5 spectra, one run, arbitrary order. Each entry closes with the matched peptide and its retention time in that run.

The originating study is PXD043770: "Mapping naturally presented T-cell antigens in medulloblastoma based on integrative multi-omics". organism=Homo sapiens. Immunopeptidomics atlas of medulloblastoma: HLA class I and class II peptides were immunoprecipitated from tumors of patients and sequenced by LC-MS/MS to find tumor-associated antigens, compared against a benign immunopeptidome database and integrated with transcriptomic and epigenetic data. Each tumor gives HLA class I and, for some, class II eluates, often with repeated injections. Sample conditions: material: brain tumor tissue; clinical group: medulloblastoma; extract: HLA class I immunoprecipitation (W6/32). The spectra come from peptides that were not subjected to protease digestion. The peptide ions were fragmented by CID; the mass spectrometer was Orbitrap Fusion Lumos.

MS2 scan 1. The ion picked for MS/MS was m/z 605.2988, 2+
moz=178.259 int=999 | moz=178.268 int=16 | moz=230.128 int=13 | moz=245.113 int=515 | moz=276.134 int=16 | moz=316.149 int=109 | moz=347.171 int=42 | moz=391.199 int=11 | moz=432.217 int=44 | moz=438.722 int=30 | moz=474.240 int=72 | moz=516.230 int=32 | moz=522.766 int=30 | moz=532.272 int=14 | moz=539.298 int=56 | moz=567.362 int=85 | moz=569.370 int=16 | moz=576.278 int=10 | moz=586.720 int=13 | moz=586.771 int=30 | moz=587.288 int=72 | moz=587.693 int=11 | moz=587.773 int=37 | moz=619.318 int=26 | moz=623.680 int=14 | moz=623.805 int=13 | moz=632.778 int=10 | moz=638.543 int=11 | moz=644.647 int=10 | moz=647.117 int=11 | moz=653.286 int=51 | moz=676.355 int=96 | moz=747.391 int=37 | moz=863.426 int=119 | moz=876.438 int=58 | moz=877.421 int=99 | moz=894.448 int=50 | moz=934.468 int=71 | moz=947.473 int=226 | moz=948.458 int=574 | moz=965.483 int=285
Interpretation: QFAPIHAEAPE
Probability: 99%
Peaks accounted for: 245.113 y2+, 276.134 b2+, 316.149 y3+, 347.171 b3+, 432.217 y8++, 438.722 b8-H2O++, 474.240 b9-H2O++, 516.230 y5+, 522.766 b10-H2O++, 539.298 b5-H2O+, 619.318 int(PIHAEA), 653.286 y6+, 676.355 b6-H2O+, 747.391 b7-H2O+, 863.426 y8+, 876.438 b8-H2O+, 877.421 b8-NH3+, 894.448 b8+, 934.468 y9+, 947.473 b9-H2O+, 948.458 b9-NH3+, 965.483 b9+
RT: 41.6 min

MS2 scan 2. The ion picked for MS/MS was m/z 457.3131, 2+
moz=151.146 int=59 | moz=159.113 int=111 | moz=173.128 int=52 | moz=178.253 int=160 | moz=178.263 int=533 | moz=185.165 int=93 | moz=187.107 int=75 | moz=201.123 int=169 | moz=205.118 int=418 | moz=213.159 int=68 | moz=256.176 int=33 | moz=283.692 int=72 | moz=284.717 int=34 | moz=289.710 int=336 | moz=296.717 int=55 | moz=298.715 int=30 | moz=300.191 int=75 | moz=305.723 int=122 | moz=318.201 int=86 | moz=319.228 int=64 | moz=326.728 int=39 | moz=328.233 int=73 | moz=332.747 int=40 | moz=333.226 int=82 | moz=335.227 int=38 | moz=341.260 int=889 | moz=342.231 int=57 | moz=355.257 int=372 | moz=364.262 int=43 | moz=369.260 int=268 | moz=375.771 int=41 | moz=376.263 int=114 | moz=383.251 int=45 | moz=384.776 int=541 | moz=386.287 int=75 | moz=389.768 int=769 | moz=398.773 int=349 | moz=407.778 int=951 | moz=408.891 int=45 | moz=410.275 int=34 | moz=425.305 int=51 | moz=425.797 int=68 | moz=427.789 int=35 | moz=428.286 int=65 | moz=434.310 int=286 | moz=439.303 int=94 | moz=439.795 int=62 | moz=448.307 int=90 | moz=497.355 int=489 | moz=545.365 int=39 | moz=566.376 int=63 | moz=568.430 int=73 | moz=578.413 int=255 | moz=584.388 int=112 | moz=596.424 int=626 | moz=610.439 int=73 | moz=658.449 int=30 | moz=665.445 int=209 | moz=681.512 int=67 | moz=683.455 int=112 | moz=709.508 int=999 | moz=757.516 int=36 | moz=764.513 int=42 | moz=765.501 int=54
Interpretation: RVLKVLSV
Probability: 99%
Peaks accounted for: 173.128 int(LS-CO), 185.165 int(VL-CO), 187.107 y2-H2O+, 201.123 int(LS), 205.118 y2+, 213.159 int(VL), 256.176 b2+, 289.710 b5-H2O++, 298.715 b5++, 300.191 y3-H2O+, 318.201 y3+, 355.257 b6++, 369.260 b3+, 389.768 b7-H2O++, 398.773 b7++, 428.286 int(KVLS), 448.307 prec-H2O++, 497.355 b4+, 545.365 y5+, 568.430 a5+, 578.413 b5-H2O+, 596.424 b5+, 658.449 y6+, 681.512 a6+, 709.508 b6+, 757.516 y7+
RT: 40.7 min

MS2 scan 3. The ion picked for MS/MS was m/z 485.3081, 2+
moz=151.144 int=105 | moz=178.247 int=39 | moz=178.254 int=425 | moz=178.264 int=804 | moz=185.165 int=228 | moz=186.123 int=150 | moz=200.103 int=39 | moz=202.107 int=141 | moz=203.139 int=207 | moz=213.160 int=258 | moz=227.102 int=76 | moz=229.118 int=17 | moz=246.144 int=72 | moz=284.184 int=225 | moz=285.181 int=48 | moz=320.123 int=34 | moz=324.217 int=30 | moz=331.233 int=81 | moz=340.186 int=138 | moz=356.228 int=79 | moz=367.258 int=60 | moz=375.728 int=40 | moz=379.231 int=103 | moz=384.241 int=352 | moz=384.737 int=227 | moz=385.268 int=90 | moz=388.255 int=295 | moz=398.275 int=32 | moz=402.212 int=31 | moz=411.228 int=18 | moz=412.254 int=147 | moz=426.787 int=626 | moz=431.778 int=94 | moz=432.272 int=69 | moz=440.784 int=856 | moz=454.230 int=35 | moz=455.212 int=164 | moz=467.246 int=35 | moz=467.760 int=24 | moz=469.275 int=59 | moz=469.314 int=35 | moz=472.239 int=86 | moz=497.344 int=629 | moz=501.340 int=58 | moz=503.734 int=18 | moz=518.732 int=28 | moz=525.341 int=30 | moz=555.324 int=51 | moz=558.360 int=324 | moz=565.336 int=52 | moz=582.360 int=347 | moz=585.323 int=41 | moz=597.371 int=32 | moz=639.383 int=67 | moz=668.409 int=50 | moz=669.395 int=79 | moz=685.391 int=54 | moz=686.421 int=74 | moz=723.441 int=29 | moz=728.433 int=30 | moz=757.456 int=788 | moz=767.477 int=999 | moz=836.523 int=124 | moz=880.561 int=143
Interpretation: VIAQGIGKLA
Probability: 99%
Peaks accounted for: 185.165 a2+, 186.123 int(GK), 200.103 int(AQ), 203.139 y2+, 213.160 b2+, 331.233 y3+, 356.228 int(GIGK), 375.728 b8-NH3++, 379.231 y8++, 384.241 b8++, 388.255 y4+, 412.254 b4+, 431.778 b9-H2O++, 432.272 b9-NH3++, 440.784 b9++, 469.275 b5+, 501.340 y5+, 558.360 y6+, 565.336 b6-NH3+, 582.360 b6+, 639.383 b7+, 669.395 y7-NH3+, 686.421 y7+, 757.456 y8+, 767.477 b8+, 880.561 b9+
RT: 41.8 min

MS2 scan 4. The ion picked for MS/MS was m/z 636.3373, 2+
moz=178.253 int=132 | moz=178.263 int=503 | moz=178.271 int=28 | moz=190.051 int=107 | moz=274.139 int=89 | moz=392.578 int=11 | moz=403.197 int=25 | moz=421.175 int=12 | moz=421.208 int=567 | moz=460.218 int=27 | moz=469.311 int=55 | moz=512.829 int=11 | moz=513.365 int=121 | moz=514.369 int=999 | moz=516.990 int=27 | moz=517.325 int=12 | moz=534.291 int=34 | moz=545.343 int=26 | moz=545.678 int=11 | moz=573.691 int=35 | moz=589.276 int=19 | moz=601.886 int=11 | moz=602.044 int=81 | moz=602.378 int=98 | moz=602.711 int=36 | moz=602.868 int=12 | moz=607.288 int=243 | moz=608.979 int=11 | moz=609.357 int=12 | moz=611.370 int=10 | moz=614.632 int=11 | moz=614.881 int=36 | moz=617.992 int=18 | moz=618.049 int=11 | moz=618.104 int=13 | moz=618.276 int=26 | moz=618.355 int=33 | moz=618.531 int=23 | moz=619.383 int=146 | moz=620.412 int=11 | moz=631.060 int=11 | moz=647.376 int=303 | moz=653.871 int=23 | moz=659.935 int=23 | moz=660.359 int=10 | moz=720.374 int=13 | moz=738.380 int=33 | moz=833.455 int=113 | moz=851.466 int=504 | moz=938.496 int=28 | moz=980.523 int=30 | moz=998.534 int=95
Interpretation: SVFSGFLIFPSA
Probability: 99%
Peaks accounted for: 274.139 y3+, 403.197 b4-H2O+, 421.208 b4+, 460.218 b5-H2O+, 534.291 y5+, 607.288 b6-H2O+, 647.376 y6+, 720.374 b7-H2O+, 738.380 b7+, 833.455 b8-H2O+, 851.466 b8+, 938.496 y9+, 980.523 b9-H2O+, 998.534 b9+
RT: 100.1 min

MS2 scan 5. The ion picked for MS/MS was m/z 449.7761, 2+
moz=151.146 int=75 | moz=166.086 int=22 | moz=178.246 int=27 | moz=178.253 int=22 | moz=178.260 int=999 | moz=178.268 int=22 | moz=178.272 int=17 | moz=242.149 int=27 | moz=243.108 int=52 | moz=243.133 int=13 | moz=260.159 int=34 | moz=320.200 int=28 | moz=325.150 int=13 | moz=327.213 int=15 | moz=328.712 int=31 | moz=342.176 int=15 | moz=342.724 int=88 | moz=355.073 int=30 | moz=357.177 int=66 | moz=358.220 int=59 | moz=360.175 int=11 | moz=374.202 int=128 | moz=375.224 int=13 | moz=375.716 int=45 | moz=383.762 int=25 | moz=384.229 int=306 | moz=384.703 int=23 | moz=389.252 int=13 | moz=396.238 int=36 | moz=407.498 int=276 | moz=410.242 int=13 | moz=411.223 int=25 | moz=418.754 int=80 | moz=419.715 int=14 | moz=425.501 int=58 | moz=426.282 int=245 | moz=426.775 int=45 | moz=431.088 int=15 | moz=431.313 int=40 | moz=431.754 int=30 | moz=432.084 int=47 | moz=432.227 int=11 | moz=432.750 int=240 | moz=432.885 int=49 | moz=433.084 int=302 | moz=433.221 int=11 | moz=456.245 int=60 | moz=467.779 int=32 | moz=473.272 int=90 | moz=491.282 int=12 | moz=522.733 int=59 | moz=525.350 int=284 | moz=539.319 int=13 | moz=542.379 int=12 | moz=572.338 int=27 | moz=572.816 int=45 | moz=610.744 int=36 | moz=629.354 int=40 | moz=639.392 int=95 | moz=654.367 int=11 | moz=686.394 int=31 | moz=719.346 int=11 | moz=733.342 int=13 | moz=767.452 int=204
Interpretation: RVAVVNQI
Probability: 99%
Peaks accounted for: 242.149 y2-H2O+, 243.133 y2-NH3+, 260.159 y2+, 320.200 b6++, 327.213 b3+, 342.176 int(VNQ), 357.177 y3-NH3+, 374.202 y3+, 375.224 b7-H2O++, 375.716 b7-NH3++, 384.229 b7++, 426.282 b4+, 456.245 y4-NH3+, 473.272 y4+, 525.350 b5+, 572.338 y5+, 639.392 b6+, 767.452 b7+
RT: 34.4 min